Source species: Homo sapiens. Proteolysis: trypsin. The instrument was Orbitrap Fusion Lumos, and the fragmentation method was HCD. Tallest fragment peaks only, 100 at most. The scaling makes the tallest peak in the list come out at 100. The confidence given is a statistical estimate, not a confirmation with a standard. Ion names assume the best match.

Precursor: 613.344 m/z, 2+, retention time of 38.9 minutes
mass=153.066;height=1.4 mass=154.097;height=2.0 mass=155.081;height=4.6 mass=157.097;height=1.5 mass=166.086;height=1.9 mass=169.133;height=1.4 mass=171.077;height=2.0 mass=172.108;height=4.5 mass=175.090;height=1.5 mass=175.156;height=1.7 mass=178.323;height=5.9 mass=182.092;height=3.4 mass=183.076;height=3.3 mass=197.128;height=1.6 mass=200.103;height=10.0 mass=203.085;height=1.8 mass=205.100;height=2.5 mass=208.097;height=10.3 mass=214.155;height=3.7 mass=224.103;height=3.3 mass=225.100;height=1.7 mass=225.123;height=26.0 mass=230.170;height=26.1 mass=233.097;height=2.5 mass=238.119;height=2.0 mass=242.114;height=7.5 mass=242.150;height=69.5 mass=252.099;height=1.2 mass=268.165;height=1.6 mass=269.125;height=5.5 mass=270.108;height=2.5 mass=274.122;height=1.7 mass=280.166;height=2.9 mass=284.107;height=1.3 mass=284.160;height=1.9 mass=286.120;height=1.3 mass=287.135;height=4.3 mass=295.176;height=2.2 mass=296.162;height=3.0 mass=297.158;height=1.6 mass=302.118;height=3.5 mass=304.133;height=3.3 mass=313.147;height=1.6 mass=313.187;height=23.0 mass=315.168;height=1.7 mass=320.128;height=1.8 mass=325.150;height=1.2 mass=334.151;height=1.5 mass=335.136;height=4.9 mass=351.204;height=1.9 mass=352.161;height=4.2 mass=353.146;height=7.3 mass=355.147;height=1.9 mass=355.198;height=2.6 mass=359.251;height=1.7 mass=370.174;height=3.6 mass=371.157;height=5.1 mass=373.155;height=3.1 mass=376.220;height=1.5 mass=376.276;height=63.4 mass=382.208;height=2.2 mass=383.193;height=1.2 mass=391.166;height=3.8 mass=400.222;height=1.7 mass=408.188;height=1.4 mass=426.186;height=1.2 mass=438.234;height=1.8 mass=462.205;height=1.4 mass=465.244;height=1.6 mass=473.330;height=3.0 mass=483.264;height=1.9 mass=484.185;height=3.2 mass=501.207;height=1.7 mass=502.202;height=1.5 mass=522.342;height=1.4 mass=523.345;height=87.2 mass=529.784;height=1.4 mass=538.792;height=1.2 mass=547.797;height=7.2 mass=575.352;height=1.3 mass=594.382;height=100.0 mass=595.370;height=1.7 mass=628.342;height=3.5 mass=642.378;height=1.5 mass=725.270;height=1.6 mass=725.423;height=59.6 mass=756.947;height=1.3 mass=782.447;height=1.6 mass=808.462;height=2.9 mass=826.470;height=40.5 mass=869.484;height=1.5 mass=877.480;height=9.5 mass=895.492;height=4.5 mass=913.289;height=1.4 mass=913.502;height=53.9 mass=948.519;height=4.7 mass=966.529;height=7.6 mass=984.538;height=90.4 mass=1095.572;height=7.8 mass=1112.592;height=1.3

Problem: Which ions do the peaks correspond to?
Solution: y1 +K[+229.1629] 376.276; y2 +F 523.345; y3 +A 594.382; y4 +M 725.423; y5 +T 826.470; y6 +S 913.502; y7 +A 984.538; y8 +Q 1112.592; b2 +IQ 242.150; b3 +A 313.187; b4 +S 400.222; y1-NH3 359.251; y5-H2O 808.462; y6-H2O 895.492; y7-H2O 966.529; y8-NH3 1095.572; y8-H2O 2+ 547.797; b2-NH3 225.123; b3-H2O 295.176; b3-NH3 296.162; b4-H2O 382.208; b4-NH3 383.193; a2 214.155; internal QA-CO 172.108; internal MA-CO 175.090; internal QA 200.103; internal MA 203.085; internal TM-CO 205.100; internal TM 233.097; internal QAS-H2O 269.125; internal TMA-H2O 286.120; internal QAS 287.135; internal STM-H2O 302.118; internal TMA 304.133; internal STM 320.128; internal ASTM 391.166; whole tag 230.170

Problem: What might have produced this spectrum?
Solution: IQASTMAFK[+229.1629] [99%]

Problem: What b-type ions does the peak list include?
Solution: b2, b3 and b4.